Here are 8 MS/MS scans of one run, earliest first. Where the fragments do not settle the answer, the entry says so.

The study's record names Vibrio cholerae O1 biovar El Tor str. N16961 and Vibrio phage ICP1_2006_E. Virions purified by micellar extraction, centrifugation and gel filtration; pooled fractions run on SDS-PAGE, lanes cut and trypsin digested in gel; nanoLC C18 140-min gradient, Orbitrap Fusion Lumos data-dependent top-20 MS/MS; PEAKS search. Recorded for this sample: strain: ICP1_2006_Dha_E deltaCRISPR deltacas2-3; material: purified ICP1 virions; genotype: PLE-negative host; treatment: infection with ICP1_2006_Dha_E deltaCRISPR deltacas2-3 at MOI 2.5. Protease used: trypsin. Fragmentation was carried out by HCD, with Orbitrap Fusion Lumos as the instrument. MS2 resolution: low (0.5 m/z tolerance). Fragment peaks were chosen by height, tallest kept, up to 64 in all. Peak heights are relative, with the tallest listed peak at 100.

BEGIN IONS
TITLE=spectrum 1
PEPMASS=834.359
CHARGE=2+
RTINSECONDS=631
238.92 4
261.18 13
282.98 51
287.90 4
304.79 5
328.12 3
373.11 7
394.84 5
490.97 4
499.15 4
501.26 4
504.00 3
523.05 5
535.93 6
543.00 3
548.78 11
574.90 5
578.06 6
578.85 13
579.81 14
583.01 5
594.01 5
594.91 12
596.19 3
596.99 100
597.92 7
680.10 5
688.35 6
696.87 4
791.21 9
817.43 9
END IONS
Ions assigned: none made
Candidates, best first: none found

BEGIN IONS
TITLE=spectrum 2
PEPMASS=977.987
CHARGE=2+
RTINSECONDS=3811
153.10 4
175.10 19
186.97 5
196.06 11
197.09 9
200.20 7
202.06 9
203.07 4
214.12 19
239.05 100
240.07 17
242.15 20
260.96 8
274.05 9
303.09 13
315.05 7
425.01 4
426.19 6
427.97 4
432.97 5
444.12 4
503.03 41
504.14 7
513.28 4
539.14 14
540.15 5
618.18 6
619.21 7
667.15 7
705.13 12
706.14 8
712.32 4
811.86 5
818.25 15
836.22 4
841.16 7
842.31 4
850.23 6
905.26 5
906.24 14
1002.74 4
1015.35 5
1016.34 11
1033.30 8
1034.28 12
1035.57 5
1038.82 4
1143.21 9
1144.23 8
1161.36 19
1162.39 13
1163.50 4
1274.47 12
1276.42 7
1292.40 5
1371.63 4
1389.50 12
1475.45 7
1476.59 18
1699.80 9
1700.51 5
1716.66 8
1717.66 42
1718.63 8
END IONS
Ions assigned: none made
Candidates, best first: unknown

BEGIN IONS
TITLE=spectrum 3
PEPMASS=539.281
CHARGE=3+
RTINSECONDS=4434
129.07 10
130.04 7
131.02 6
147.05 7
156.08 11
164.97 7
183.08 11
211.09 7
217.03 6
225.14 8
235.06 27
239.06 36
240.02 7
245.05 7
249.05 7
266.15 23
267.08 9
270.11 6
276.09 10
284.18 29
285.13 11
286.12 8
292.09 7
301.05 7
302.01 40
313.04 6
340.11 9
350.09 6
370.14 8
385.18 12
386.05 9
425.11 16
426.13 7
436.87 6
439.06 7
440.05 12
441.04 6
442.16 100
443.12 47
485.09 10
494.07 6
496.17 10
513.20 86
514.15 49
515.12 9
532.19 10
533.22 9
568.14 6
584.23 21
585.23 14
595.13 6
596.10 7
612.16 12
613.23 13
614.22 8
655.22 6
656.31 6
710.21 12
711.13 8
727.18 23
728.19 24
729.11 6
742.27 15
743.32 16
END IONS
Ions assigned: 129.07 is y1-H2O or b2^2+; 147.05 is y1; 239.06 is b2-H2O; 276.09 is y2; 370.14 is b3; 436.87 is y8^2+; 613.23 is b12^2+; 743.32 is y7
Candidates, best first:
1. KQITESGEALPADEK (long shot, 25%)

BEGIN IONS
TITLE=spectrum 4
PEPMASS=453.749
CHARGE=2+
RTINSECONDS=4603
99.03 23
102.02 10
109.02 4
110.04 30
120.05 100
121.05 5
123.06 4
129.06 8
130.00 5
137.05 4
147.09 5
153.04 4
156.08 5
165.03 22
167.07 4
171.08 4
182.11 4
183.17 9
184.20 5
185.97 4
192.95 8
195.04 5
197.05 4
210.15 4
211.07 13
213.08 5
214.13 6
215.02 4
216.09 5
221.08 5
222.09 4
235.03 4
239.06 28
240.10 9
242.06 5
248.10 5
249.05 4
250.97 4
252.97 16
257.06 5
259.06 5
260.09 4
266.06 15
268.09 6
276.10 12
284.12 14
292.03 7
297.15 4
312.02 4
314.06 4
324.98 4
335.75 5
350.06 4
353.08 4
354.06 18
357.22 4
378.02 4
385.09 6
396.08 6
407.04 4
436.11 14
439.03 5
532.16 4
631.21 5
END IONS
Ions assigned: none made
Candidates, best first: unknown

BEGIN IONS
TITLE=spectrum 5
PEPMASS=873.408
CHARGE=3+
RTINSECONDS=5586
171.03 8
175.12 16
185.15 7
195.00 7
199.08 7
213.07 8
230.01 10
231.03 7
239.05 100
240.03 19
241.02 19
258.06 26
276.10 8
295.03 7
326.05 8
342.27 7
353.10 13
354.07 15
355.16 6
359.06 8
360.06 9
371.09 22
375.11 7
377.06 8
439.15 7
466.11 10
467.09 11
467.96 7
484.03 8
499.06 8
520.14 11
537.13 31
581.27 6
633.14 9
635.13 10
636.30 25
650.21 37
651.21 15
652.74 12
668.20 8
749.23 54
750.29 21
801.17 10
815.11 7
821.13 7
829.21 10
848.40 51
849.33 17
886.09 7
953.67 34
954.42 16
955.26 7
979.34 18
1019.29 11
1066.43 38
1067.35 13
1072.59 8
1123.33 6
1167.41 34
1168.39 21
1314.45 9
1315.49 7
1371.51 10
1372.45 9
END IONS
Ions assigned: 175.12 is y1; 230.01 is a2; 241.02 is b2-NH3; 258.06 is b2 or y2-H2O; 276.10 is y2; 326.05 is y5^2+; 353.10 is b3-H2O; 354.07 is b3-NH3; 359.06 is y3-H2O; 360.06 is y3-NH3; 371.09 is b3; 375.11 is y6^2+; 377.06 is y3; 466.11 is b4-H2O; 467.09 is b4-NH3; 484.03 is b4; 520.14 is y4-NH3; 537.13 is y4; 581.27 is b5-H2O; 633.14 is y5-NH3; 650.21 is y5; 651.21 is y5 isotope; 652.74 is b12^2+; 668.20 is b6-H2O; 749.23 is y6; 750.29 is y6 isotope; 848.40 is y7; 849.33 is y7 isotope; 979.34 is y8; 1019.29 is b9; 1066.43 is y9; 1067.35 is y9 isotope; 1167.41 is y10; 1168.39 is y10 isotope; 1314.45 is y11; 1315.49 is y11 isotope; 1371.51 is y12; 1372.45 is y12 isotope
Candidates, best first:
1. QEIIDSM[+15.9949]GENNGFTSMVVLC[+57.0215]TTR (near certain, 99%)

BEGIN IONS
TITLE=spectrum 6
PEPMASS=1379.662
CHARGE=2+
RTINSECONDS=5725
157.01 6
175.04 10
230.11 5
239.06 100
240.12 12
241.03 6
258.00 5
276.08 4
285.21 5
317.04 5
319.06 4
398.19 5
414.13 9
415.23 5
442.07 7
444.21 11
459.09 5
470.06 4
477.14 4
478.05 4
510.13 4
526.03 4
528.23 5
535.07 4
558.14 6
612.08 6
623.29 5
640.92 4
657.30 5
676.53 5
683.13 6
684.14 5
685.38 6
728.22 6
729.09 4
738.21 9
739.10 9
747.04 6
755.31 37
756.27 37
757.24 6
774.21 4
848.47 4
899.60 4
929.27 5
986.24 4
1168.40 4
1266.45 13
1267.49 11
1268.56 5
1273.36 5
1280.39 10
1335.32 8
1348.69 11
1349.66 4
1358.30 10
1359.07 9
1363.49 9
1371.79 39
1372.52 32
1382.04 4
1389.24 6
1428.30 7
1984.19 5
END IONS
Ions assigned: 157.01 is y1-H2O; 175.04 is y1; 258.00 is y2-H2O; 276.08 is y2; 285.21 is b2; 414.13 is b3; 510.13 is b4-NH3; 623.29 is b5-NH3; 738.21 is b6-NH3; 755.31 is b6; 848.47 is y7; 1273.36 is b11; 1371.79 is y12
Candidates, best first:
1. RQEIIDSMGENNGFTSMVVLC[+57.0215]TTR (very likely, 90%)

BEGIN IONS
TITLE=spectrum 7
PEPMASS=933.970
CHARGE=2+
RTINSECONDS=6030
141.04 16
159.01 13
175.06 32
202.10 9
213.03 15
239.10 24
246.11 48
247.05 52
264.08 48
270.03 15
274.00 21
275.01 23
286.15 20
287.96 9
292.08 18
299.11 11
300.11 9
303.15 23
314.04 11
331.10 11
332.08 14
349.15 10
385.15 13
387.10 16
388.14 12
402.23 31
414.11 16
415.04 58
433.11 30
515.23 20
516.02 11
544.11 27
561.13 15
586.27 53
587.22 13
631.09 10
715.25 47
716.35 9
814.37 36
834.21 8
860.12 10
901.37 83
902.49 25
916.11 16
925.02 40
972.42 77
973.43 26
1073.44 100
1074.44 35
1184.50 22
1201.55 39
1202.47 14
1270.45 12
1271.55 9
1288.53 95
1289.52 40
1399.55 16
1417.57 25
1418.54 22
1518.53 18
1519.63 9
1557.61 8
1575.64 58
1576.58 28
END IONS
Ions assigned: none made
Candidates, best first: not identified

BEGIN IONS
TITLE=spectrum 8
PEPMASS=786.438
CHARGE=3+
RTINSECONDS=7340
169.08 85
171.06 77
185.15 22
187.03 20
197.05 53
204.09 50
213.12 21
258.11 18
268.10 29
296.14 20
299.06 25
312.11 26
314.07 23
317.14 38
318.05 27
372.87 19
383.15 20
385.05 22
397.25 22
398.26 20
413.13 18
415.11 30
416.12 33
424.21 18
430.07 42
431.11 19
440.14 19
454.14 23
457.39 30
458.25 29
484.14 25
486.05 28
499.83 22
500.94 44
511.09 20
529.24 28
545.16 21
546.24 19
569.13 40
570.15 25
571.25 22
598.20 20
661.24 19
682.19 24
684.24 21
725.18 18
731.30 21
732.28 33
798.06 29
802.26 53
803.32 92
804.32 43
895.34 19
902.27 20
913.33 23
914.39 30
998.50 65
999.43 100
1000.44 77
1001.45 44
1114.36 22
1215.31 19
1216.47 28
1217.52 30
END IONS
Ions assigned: 171.06 is b2; 187.03 is y2-NH3; 204.09 is y2; 258.11 is b3; 317.14 is y3; 416.12 is b5; 430.07 is y4; 499.83 is y10^2+; 529.24 is b6; 545.16 is y5; 731.30 is y7; 802.26 is y8; 998.50 is y10
Candidates, best first:
1. VASSALSTLTVLTDPVAADDLLGK (very likely, 90%)